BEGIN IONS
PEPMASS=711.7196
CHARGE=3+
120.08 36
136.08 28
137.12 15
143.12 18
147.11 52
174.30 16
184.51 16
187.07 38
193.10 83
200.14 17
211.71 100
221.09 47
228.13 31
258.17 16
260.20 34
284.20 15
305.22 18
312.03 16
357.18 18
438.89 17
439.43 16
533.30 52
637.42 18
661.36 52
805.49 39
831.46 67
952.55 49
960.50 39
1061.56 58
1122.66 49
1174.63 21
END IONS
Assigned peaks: 136.08 = immonium Y | 147.11 = y1 | 187.07 = internal-EG | 193.10 = a2 | 200.14 = internal-LN-CO | 221.09 = b2 | 228.13 = internal-LN | 260.20 = y2 | 284.20 = internal-GIL | 533.30 = y5 | 661.36 = y6 | 831.46 = y8 | 960.50 = y9 | 1061.56 = y10 | 1174.63 = y11
Best hit: GYLNILDGILTEGIQSGEIK
Est. probability: 0.45
Alternatives: GYLNILDGILTEGIQSGELK (0.45)
The I/L forms fit the peaks equally well.
Measured neutral mass: 2132.137 Da

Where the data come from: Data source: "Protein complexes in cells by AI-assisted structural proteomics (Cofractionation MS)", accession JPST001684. The specimen is from Bacillus subtilis subsp. subtilis str. 168. Recorded for this sample: strain: 168. Protein digestion was performed with trypsin. The experiment used Q Exactive as its mass spectrometer.